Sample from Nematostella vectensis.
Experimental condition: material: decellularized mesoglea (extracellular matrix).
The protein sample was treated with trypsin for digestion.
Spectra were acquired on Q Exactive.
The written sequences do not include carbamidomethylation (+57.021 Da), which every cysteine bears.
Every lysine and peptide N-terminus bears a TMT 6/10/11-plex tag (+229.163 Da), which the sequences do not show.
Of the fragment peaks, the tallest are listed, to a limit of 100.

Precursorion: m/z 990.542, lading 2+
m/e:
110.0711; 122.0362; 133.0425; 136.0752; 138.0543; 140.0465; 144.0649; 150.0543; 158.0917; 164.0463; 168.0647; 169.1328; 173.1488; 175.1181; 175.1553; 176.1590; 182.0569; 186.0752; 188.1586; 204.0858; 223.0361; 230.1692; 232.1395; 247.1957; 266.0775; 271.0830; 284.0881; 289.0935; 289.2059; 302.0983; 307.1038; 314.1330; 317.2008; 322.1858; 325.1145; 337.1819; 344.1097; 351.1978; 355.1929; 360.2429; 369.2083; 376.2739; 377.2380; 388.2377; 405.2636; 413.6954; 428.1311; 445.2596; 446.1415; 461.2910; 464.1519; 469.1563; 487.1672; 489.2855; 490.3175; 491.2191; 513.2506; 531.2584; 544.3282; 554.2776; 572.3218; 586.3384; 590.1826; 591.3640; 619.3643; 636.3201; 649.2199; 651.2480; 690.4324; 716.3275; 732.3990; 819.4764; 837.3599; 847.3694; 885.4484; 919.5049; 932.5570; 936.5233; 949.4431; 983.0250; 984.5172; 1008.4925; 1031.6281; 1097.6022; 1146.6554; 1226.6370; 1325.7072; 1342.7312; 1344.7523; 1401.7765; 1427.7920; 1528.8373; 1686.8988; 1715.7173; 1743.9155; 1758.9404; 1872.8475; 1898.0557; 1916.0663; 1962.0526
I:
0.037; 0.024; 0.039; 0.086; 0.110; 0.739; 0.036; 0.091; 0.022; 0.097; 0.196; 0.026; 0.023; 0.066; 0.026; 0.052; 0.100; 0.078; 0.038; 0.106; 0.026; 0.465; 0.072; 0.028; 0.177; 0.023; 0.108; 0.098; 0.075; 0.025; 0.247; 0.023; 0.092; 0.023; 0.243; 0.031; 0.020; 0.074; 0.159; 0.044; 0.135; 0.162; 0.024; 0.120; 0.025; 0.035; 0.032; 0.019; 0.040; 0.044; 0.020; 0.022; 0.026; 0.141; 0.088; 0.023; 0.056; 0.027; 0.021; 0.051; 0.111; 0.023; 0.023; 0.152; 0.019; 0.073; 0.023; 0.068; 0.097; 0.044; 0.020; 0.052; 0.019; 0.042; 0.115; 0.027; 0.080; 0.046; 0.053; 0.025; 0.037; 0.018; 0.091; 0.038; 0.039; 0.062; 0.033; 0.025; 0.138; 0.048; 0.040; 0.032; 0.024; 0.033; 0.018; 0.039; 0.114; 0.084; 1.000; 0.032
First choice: SATM[Oxidation]PTDVLEVTNK
Confidence: 0.99
Alternative assignments: -
PTMs: oxidation on M4 | Molecular formula: C79[13C]8H148N18[15N]2O29S | Theoretical neutral mass: 1979.0651 Da | Explained intensity: 30% | Protein's organism: Nematostella vectensis | Precursor neutral mass: 1979.069 Da | Residues whose order the peaks leave open: P5-T6
Explained peaks: intact tag (230.1692); y(1) (376.2739); y(3) (591.3640); b(3) (489.2855); y(10) (1344.7523); b(2) (388.2377); b(7)-CH4SO (885.4484); b(4)-CH4SO (572.3218); y(4) (690.4324); b(1) (317.2008); y(7) (1031.6281); y(2) (490.3175); y(6) (932.5570); a(1) (289.2059); b(4) (636.3201); b(10)-CH4SO (1226.6370); b(7) (949.4431); y(5) (819.4764); a(2) (360.2429); a(3) (461.2910); y(11)-CH4SO (1427.7920); y(8) (1146.6554); b(9)-CH4SO (1097.6022); b(8)-CH4SO (984.5172); b(11)-CH4SO (1325.7072); y(12)-CH4SO (1528.8373)